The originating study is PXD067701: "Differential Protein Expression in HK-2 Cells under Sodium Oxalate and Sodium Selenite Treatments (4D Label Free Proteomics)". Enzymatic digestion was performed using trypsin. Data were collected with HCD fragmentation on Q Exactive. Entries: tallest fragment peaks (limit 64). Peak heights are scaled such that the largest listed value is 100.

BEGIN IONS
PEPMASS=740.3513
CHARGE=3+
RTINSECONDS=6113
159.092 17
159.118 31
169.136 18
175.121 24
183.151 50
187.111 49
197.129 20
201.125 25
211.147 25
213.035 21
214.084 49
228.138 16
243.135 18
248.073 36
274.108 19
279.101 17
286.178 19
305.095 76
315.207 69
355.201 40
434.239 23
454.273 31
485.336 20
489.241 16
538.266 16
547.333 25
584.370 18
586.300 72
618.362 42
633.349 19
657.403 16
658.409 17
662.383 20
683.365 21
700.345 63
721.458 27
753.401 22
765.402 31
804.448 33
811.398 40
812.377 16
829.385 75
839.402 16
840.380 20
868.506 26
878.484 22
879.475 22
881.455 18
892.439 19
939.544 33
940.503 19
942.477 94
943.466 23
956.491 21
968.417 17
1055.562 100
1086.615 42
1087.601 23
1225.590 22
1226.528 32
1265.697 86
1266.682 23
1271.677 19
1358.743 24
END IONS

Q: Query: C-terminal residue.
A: Lysine (K)

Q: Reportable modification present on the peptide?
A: Yes. Modification entry: carbamidomethylation on C2.

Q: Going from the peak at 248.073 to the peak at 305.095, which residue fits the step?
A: The separation is 57.022, consistent with glycine (G) at residue mass 57.021.

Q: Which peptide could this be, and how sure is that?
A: SC[+57.0215]GMYDFSGQFAFHVGLPAK
Chance of being right: 0.99

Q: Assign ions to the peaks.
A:
201.13: y2-17
248.07: b2
305.10: b3
315.21: y3
584.37: y6
753.40: y14^2
868.51: y8
892.44: y16^2
939.54: y9
1086.62: y10
1271.68: y12
1358.74: y13